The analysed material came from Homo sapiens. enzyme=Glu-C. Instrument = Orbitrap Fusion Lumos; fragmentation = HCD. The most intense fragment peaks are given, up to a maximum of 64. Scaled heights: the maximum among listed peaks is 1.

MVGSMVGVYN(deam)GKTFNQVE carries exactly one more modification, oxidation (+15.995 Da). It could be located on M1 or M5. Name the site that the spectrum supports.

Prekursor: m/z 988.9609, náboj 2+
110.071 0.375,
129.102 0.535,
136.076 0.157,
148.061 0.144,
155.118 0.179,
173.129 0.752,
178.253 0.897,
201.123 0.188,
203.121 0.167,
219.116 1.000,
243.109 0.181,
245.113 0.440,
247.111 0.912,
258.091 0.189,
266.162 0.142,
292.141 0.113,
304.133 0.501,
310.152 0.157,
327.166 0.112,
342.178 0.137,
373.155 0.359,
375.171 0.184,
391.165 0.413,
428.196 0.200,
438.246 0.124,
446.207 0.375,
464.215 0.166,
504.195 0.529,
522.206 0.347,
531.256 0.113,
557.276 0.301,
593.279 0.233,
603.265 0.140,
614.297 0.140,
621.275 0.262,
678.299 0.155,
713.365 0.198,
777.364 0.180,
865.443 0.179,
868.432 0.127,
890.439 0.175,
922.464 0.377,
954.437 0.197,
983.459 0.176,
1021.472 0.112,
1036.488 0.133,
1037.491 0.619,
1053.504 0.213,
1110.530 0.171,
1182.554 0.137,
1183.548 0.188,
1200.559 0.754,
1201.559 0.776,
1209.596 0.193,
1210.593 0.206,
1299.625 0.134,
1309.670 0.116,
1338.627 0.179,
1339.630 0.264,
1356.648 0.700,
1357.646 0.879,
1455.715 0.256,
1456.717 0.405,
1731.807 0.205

There is a fit between b2 at 247.111, b3 at 304.133 and b4 at 391.165 and M1, and none between b2 at 247.111, b3 at 304.133 and b4 at 391.165 and M5. Modification site M1, peptide M(ox)VGSMVGVYN(deam)GKTFNQVE.

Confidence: confident
Fragment matches: 219.12 is a2, 247.11 is b2, 1357.65 is y12 M+1, 1201.56 is y10 M+1, 1200.56 is y10, 1356.65 is y12, 1037.49 is y9, 504.20 is b5-H2O, 304.13 is b3, 391.17 is b4, 1456.72 is y13 M+1, 922.46 is y8, 373.16 is b4-H2O, 522.21 is b5, 557.28 is b6-CH4SO, 1339.63 is y12-NH3, 621.28 is b6, 1455.72 is y13, 593.28 is a6, 713.37 is b8-CH4SO, 1183.55 is y10-H2O M+1, 375.17 is internal VGSM, 243.11 is internal NQ, 777.36 is b8, 865.44 is y7, 1338.63 is y12-H2O, 464.22 is internal YN(deam)GK, 136.08 is immonium Y, 678.30 is b7, 148.06 is y1, 603.27 is b6-H2O, 614.30 is b7-CH4SO, 342.18 is internal NQV, 1182.55 is y10-H2O, 1299.63 is y11, 327.17 is b4-CH4SO